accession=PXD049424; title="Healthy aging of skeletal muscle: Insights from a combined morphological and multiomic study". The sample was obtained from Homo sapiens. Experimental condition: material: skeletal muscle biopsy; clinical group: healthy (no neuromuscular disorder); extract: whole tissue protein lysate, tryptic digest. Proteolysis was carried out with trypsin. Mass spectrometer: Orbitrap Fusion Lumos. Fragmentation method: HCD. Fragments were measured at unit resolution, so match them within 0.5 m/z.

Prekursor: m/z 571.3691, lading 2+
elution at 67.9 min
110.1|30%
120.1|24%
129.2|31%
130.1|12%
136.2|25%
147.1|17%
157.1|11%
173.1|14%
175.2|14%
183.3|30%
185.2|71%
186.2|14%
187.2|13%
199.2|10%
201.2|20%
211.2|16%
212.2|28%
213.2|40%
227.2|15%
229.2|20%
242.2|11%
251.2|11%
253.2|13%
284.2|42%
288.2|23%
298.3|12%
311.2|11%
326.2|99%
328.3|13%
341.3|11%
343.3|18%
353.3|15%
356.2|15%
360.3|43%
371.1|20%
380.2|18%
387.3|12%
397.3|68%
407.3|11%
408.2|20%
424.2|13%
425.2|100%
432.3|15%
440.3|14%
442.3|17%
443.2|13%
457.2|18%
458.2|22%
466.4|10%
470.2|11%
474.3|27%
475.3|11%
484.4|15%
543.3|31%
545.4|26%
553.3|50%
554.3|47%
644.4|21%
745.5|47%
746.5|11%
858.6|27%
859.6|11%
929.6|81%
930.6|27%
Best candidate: VIALTVLASVR
Probability: 99%
PTMs: none
Elemental formula: C52H96N14O14
Intensity explained: 32%
Bond coverage: 7 of 10
Protein: Phosphorylase b kinase gamma catalytic chain, skeletal muscle/heart isoform (PHKG1, Q16816)
Protein's organism: Homo sapiens
Annotated peaks:
175.2,y1+
185.2,a2+
213.2,b2+
284.2,b3+
343.3,y3-H2O+
397.3,b4+
432.3,y4+
545.4,y5+
644.4,y6+
745.5,y7+
746.5,y7+ M+1
858.6,y8+
859.6,y8+ M+1
929.6,y9+
930.6,y9+ M+1